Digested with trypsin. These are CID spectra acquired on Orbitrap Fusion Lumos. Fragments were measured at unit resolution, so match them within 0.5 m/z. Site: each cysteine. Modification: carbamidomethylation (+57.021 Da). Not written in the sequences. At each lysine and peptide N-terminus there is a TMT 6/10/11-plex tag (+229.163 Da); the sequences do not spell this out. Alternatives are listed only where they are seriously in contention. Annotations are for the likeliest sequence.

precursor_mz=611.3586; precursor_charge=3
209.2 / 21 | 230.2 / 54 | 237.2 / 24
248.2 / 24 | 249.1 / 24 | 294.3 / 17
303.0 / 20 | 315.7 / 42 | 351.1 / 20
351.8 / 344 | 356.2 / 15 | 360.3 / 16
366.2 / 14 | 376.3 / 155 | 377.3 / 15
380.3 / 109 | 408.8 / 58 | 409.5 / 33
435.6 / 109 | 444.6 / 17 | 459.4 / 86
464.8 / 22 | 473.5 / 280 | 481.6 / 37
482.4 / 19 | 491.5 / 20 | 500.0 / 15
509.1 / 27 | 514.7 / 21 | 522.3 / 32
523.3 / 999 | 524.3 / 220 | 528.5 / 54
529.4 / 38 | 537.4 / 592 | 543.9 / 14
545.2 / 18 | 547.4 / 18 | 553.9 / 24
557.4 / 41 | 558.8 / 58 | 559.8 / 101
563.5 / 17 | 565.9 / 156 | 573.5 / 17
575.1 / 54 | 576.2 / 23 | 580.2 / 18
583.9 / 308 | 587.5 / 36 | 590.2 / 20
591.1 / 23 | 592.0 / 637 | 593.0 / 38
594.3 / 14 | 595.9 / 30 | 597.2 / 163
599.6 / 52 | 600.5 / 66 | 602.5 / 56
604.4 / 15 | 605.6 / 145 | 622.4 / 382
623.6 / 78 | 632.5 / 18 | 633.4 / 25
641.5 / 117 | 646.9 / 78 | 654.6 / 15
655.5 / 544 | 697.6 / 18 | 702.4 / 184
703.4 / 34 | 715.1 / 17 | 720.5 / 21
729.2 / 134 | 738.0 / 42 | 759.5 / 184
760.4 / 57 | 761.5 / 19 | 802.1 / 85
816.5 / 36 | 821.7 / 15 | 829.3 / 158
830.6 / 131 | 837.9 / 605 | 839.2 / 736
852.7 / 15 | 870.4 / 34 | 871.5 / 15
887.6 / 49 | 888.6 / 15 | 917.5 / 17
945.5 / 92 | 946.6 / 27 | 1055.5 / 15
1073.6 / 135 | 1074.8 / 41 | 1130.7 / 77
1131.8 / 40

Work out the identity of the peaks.
376.3 [y1 +K]; 523.3 [y2 +F]; 622.4 [y3 +V]; 759.5 [y4 +H]; 380.3 [y4^2+]; 887.6 [y5 +Q]; 1130.7 [y7 +NE]; 565.9 [y7^2+]; 587.5 [b1 +K]; 702.4 [b2 +D]; 351.8 [b2^2+]; 816.5 [b3 +N]; 408.8 [b3^2+]; 945.5 [b4 +E]; 473.5 [b4^2+]; 1073.6 [b5 +Q]; 537.4 [b5^2+]; 655.5 [b7^2+ +HV]; 729.2 [b8^2+ +F]; 597.2 [b6-H2O^2+ or b6-NH3^2+]; 377.3 [y1 iso1]; 524.3 [y2 iso1]; 623.6 [y3 iso1]; 703.4 [b2 iso1]; 760.4 [y4 iso1]; 888.6 [y5 iso1]; 946.6 [b4 iso1]; 1074.8 [b5 iso1]; 1131.8 [y7 iso1]

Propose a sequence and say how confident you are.
KDNEQHVFK [0.99]